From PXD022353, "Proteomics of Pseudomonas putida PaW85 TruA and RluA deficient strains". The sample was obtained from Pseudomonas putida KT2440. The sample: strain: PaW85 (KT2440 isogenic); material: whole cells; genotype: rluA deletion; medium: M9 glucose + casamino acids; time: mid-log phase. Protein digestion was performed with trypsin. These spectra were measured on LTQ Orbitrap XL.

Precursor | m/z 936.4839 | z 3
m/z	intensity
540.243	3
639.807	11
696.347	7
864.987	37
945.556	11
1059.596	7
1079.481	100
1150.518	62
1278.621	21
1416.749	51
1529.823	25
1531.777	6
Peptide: RISITFGGINLEDIKAPEC(+57.02)FEIER
Conf.: 90%
Alternative assignments: nothing close
Modified residues: carbamidomethylation on C19; Elemental formula: C124H199N33O39S; Bonds covered: 6 of 23; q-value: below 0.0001; From protein: NADP-dependent malic enzyme (maeB, Q88CU5); Neutral mass: 2806.430 Da
Fragment matches: 540.243 is y8^2; 639.807 is y10^2; 696.347 is y11^2; 864.987 is b16^2; 945.556 is b9; 1059.596 is b10; 1079.481 is y8; 1150.518 is y9; 1278.621 is y10; 1416.749 is b13; 1529.823 is b14